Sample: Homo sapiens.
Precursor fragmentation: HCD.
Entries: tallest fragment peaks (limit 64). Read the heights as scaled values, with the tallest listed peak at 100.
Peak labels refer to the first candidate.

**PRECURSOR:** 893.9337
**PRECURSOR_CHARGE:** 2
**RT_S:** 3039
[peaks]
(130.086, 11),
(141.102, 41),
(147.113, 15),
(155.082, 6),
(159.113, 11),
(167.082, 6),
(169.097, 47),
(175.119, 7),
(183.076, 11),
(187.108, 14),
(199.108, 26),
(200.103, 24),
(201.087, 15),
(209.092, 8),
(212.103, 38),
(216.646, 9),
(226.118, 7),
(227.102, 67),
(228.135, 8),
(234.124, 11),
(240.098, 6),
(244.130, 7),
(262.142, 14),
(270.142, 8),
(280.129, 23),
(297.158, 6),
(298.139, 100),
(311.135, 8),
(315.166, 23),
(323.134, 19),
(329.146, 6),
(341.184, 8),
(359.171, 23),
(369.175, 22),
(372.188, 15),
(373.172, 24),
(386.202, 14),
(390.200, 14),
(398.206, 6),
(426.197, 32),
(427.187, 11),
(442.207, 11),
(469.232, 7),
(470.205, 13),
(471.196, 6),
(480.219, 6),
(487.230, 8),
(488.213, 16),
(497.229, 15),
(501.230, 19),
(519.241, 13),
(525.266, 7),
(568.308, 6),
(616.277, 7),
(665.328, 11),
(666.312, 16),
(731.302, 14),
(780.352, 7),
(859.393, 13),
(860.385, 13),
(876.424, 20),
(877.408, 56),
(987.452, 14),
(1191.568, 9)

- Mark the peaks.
  130.086 (y1-NH3) | 141.102 (a2) | 147.113 (y1) | 159.113 (internal-VS-CO) | 169.097 (b2) | 183.076 (internal-EA-H2O) | 187.108 (internal-VS) | 199.108 (internal-PE-CO) | 200.103 (internal-AQ) | 201.087 (internal-EA) | 209.092 (internal-PE-H2O) | 212.103 (internal-PN) | 226.118 (internal-QP) | 227.102 (internal-PE) | 228.135 (internal-QV) | 244.130 (y2-H2O) | 262.142 (y2) | 270.142 (a3) | 280.129 (b3-H2O) | 297.158 (internal-QVS-H2O) | 298.139 (b3) | 311.135 (internal-EAQ-H2O) | 315.166 (internal-QVS) | 329.146 (internal-EAQ) | 341.184 (a4) | 359.171 (internal-PNF) | 369.175 (b4) | 372.188 (y3-H2O) | 373.172 (y3-NH3) | 386.202 (internal-AQVS) | 390.200 (y3) | 426.197 (internal-PEAQ) | 487.230 (internal-QPNF) | 488.213 (internal-PNFQ(deam)) | 497.229 (b5) | 501.230 (y4-H2O) | 519.241 (y4) | 525.266 (internal-PEAQV) | 616.277 (internal-PNFQ(deam)Q) | 665.328 (b7-H2O) | 666.312 (y5) | 731.302 (internal-PNFQ(deam)QD) | 780.352 (y6) | 859.393 (y7-H2O) | 860.385 (y7-NH3) | 877.408 (y7) | 987.452 (y8-H2O) | 1191.568 (y10)

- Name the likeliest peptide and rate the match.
  * APEAQVSVQPNFQ(deam)QDK (98%)

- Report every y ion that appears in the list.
  y1, y2, y3, y4, y5, y6, y7 and y10.

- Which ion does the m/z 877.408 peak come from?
  The peak at m/z 877.408 is assigned to y7, which represents the last 7 residues (PNFQQDK), charge 1+.